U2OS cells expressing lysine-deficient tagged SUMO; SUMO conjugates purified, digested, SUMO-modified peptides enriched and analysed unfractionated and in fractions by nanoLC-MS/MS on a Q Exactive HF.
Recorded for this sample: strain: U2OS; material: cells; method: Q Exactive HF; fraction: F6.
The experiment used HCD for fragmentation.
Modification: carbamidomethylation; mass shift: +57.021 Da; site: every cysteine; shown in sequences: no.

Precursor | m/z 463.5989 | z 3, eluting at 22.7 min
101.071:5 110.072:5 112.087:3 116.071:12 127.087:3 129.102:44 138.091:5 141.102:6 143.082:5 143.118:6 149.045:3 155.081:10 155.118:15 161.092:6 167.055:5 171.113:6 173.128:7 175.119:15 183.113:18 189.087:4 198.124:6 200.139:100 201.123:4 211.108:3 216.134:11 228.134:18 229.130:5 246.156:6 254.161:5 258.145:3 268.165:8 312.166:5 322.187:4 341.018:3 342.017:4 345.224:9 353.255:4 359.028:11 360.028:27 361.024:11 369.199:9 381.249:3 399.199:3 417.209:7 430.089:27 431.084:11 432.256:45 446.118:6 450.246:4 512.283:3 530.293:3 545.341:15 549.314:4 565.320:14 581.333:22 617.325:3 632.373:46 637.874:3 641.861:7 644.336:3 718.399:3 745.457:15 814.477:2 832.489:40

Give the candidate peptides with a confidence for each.
  NLGGSKSISISVAR, 0.90

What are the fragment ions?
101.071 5 none
110.072 5 none
112.087 3 immonium R-NH3
116.071 12 none
127.087 3 none
129.102 44 none
138.091 5 none
141.102 6 none
143.082 5 none
143.118 6 int. LG-CO
149.045 3 none
155.081 10 none
155.118 15 none
161.092 6 none
167.055 5 none
171.113 6 int. LG
173.128 7 int. SI-CO
175.119 15 y1
183.113 18 int. SI-H2O
189.087 4 none
198.124 6 int. SK-H2O
200.139 100 a2
201.123 4 int. SI
211.108 3 b2-NH3
216.134 11 int. SK
228.134 18 b2
229.130 5 y2-NH3
246.156 6 y2
254.161 5 none
258.145 3 int. SVA
268.165 8 none
312.166 5 none
322.187 4 none
341.018 3 none
342.017 4 none
345.224 9 y3
353.255 4 none
359.028 11 none
360.028 27 none
361.024 11 none
369.199 9 none
381.249 3 none
399.199 3 none
417.209 7 none
430.089 27 none
431.084 11 none
432.256 45 y4
446.118 6 none
450.246 4 none
512.283 3 none
530.293 3 none
545.341 15 y5
549.314 4 none
565.320 14 none
581.333 22 y12^2
617.325 3 none
632.373 46 y6
637.874 3 y13^2
641.861 7 none
644.336 3 b7
718.399 3 none
745.457 15 y7
814.477 2 y8-H2O
832.489 40 y8

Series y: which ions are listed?
y1, y2, y3, y4, y5, y6, y7, y8, y12 and y13.

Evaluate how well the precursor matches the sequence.
The error is -2.5 ppm, given a calculated m/z of 463.6001.

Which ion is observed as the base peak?
m/z: 200.139 | Ion: a2 | Description: the first 2 residues (NL), charge 1+, minus CO

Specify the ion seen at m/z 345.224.
That's y3 at m/z 345.224, in other words the last 3 residues (VAR), charge 1+.